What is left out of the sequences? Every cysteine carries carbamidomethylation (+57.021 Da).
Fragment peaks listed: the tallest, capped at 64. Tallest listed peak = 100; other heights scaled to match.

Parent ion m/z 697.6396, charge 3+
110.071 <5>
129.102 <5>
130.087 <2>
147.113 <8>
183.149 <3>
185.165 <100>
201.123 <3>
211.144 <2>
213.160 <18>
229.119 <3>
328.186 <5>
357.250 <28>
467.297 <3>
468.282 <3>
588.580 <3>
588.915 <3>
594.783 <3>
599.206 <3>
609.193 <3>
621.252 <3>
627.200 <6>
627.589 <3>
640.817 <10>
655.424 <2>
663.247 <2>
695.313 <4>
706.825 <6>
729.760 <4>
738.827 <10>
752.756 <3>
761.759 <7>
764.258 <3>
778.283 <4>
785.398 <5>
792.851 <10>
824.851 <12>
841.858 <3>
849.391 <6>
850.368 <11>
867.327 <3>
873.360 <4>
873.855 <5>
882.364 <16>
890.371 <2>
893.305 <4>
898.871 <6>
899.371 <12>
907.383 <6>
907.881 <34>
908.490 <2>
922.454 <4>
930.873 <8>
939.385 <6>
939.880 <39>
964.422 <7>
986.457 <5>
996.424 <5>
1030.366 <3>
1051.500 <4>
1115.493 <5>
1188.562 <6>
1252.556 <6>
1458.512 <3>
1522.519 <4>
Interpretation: VIDN[+0.9840]GDSHHEHGM[+15.9949]CQPLK [confident, 99%]
Formula: C85H131N27O31S2
Monoisotopic mass: 2089.8946 Da
Share of listed intensity explained: 79%
Backbone bonds with an ion: 12 of 17
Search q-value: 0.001
Stretches of unproven order: G5-D6, G12-Q15, P16-L17
Interpreted peaks:
110.071 <5> = immonium H
129.102 <5> = y1-H2O
130.087 <2> = y1-NH3
147.113 <8> = y1
183.149 <3> = internal-PL-CO
185.165 <100> = a2
201.123 <3> = internal-ID-CO
211.144 <2> = internal-PL
213.160 <18> = b2
229.119 <3> = internal-ID
328.186 <5> = b3
357.250 <28> = y3
467.297 <3> = y4-H2O
468.282 <3> = y4-NH3
588.580 <3> = y15 3+
588.915 <3> = y15 3+ isotope
594.783 <3> = none
599.206 <3> = none
609.193 <3> = none
621.252 <3> = none
627.200 <6> = none
627.589 <3> = none
640.817 <10> = none
655.424 <2> = none
663.247 <2> = none
695.313 <4> = y11 2+
706.825 <6> = y12-CH4SO 2+
729.760 <4> = none
738.827 <10> = y12 2+
752.756 <3> = none
761.759 <7> = none
764.258 <3> = none
778.283 <4> = none
785.398 <5> = y7-CH4SO
792.851 <10> = y14-CH4SO 2+
824.851 <12> = y14 2+
841.858 <3> = none
849.391 <6> = y7
850.368 <11> = y15-CH4SO 2+
867.327 <3> = none
873.360 <4> = y15-H2O 2+
873.855 <5> = y15-NH3 2+
882.364 <16> = y15 2+
890.371 <2> = none
893.305 <4> = none
898.871 <6> = none
899.371 <12> = none
907.383 <6> = none
907.881 <34> = y16-CH4SO 2+
908.490 <2> = none
922.454 <4> = y8-CH4SO
930.873 <8> = y16-H2O 2+
939.385 <6> = none
939.880 <39> = y16 2+
964.422 <7> = y17-CH4SO 2+
986.457 <5> = y8
996.424 <5> = y17 2+
1030.366 <3> = none
1051.500 <4> = y9-CH4SO
1115.493 <5> = y9
1188.562 <6> = y10-CH4SO
1252.556 <6> = y10
1458.512 <3> = none
1522.519 <4> = none

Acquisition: Source species: Dehalobacter restrictus. The protein sample was treated with trypsin for digestion. Data were collected with HCD fragmentation on Orbitrap Exploris 480.